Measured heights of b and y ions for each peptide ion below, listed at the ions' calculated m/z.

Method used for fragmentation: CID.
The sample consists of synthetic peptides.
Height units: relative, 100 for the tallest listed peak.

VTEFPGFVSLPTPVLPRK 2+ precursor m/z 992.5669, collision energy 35
330.166 1 b3
400.267 9 y3
477.234 2 b4
513.351 8 y4
631.309 3 b6
677.416 2 y12^2+
709.472 22 y6
754.453 60 y14^2+
778.377 6 b7
810.520 5 y7
827.988 39 y15^2+
877.445 12 b8
892.509 9 y16^2+
907.572 100 y8
919.514 1 b17^2+
943.033 6 y17^2+
964.477 5 b9
1020.656 15 y9
1077.562 14 b10
1107.688 51 y10
1206.757 29 y11
1275.662 2 b12
1353.825 7 y12
1410.847 9 y13
1471.783 4 b14
1507.900 62 y14
1584.867 6 b15
1654.968 2 y15
1784.010 1 y16

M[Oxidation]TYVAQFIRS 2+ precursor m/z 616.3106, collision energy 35
249.090 23 b2
262.151 28 y2
375.235 16 y3
412.154 25 b3
492.269 2 y8^2+
511.222 28 b4
522.303 39 y4
563.789 100 b9^2+
582.259 9 b5
650.362 32 y5
710.318 27 b6
721.399 90 y6
820.468 59 y7
857.386 11 b7
970.470 22 b8
983.531 35 y8
1084.579 2 y9

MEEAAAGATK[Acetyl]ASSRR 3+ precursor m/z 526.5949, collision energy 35
261.090 11 b2
390.133 4 b3
461.170 3 b4
488.270 9 y9^2+
559.307 16 y11^2+
594.826 22 y12^2+
603.244 1 b6
659.347 100 y13^2+
723.868 28 y14^2+